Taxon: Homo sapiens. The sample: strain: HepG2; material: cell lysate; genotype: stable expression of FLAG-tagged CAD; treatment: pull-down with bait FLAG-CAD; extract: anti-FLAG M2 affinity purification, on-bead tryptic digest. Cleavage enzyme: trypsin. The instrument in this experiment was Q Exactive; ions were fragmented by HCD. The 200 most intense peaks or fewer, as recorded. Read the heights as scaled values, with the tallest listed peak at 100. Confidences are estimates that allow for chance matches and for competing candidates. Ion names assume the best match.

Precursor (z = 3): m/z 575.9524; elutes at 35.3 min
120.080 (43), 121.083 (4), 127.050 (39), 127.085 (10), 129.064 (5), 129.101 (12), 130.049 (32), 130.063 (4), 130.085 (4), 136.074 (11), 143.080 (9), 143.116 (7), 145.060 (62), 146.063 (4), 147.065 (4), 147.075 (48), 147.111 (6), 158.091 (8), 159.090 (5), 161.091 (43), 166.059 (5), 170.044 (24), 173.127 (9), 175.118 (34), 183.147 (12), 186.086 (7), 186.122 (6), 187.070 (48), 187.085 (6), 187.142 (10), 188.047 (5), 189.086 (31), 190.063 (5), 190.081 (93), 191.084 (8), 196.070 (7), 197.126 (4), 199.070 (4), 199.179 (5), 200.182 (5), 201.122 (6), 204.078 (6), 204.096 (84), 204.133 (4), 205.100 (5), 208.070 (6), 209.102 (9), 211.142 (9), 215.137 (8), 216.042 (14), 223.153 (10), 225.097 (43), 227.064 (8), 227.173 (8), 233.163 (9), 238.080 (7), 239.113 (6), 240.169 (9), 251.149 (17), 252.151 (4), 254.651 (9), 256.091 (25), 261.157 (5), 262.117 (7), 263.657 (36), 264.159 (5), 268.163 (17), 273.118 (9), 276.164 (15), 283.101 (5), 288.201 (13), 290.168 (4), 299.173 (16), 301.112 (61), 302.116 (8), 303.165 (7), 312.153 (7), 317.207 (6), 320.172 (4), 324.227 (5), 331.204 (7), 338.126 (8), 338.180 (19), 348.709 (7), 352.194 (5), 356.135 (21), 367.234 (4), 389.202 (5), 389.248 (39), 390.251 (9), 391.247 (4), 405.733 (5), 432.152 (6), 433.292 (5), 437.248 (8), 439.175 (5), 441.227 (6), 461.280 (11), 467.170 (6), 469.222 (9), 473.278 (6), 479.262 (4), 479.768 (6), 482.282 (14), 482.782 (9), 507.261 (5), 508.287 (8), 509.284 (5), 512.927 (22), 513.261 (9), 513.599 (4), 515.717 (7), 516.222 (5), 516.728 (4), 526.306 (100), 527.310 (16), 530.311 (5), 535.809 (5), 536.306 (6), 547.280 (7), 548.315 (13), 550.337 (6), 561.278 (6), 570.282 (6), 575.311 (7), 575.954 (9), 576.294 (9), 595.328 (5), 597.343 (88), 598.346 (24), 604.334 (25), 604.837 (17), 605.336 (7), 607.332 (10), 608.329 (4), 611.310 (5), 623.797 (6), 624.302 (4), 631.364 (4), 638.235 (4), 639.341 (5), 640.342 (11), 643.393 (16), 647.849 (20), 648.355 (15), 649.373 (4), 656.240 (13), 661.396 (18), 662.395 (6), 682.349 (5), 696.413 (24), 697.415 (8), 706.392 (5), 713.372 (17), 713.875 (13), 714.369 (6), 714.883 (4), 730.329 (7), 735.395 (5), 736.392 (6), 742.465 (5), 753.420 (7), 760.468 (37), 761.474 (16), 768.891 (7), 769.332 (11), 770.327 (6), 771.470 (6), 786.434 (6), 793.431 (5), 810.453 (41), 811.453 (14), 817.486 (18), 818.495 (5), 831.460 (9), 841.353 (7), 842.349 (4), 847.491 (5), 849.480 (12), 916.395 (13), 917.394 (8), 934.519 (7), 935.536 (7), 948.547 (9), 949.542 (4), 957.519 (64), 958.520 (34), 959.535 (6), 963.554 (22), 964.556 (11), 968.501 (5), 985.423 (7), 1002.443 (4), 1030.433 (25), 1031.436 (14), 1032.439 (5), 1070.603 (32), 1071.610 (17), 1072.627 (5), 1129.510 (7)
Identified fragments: 175.12: y1, 288.20: y2, 389.25: y3, 526.31: y4, 263.66: y4²⁺, 597.34: y5, 299.17: y5²⁺, 696.41: y6, 348.71: y6²⁺, 810.45: y7, 405.73: y7²⁺, 957.52: y8, 479.26: y8²⁺, 1070.60: y9, 535.81: y9²⁺, 604.33: y10²⁺, 647.85: y11²⁺, 713.37: y12²⁺, 301.11: b2, 432.15: b3, 656.24: b5, 916.40: b7, 1030.43: b8, 515.72: b8²⁺, 1129.51: b9, 158.09: y1-NH3, 186.12: y3-H2O²⁺, 509.28: y4-NH3, 254.65: y4-H2O²⁺, 290.17: y5-H2O²⁺, 793.43: y7-NH3, 595.33: y10-H2O²⁺, 639.34: y11-NH3²⁺, 768.89: y13-NH3²⁺, 283.10: b2-H2O, 638.24: b5-H2O, 145.06: a1, 273.12: a2, 1002.44: a8, 575.95: precursor³⁺, 187.14: TL-CO internal, 197.13: TL-H2O internal, 209.10: AH internal, 215.14: TL internal, 223.15: HL-CO internal, 225.10: SH internal, 233.16: LF-CO internal, 239.11: HT internal, 251.15: HL internal, 261.16: LF internal, 262.12: FN internal, 320.17: SHL-H2O internal, 338.13: MSH-H2O internal, 338.18: SHL internal, 352.19: HTL internal, 356.14: MSH internal, 469.22: MSHL internal, 120.08: immonium F, 121.08: immonium F+i, 146.06: a1+i, 252.15: HL internal+i, 264.16: y4²⁺+i, 302.12: b2+i, 390.25: y3+i, 516.22: b8²⁺+i, 516.73: b8²⁺+2i, 527.31: y4+i, 536.31: y9²⁺+i, 598.35: y5+i, 604.84: y10²⁺+i, 605.34: y10²⁺+2i, 648.36: y11²⁺+i, 697.42: y6+i, 713.88: y12²⁺+i, 811.45: y7+i, 917.39: b7+i, 958.52: y8+i, 1031.44: b8+i, 1032.44: b8+2i, 1071.61: y9+i
Proposed sequence: [Carbamidomethyl]-DQMSHLFNVAHTLR (tentative); D[Carbamidomethyl]QMSHLFNVAHTLR (doubtful)
The doubt is over which residue is modified.